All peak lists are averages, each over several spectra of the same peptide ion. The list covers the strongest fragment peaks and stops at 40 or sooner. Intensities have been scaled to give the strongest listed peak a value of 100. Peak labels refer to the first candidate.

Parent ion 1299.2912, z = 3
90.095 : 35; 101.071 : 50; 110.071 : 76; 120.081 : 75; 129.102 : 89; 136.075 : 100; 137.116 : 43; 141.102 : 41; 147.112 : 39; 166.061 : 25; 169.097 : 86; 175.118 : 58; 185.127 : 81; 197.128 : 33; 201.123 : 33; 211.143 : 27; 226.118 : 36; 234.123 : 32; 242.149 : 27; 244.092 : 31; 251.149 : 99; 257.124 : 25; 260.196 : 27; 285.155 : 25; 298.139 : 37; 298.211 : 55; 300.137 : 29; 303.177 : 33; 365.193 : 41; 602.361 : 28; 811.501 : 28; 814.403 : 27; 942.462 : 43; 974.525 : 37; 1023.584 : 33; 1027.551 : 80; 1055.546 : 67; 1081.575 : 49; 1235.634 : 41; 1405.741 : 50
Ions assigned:
ion	m/z
y1 +R	175.118
y3 +GA	303.177
y6 +SLV	602.361
y10	974.525
y12 +NF	1235.634
y14 +GI	1405.741
b7	814.403
b8 +Q	942.462
b9 +L	1055.546
a9	1027.551
internal GIN	285.155
internal PAE	298.139
imm(Q)	101.071
imm(F)	120.081
imm(Y)	136.075
Possible peptides:
1) LRANETEQLPAEC[Carbamidomethyl]YGEC[Carbamidomethyl]IVEQGINFSGEVSLVGAR, 90%
PTMs: carbamidomethylation on C13 and carbamidomethylation on C17
Chemical formula: C165H263N47O58S2
Theoretical neutral mass: 3894.8517 Da
Bonds covered: 9 of 34
Taxon: Escherichia coli

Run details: Species: Escherichia coli. Note that fragmentation was by HCD.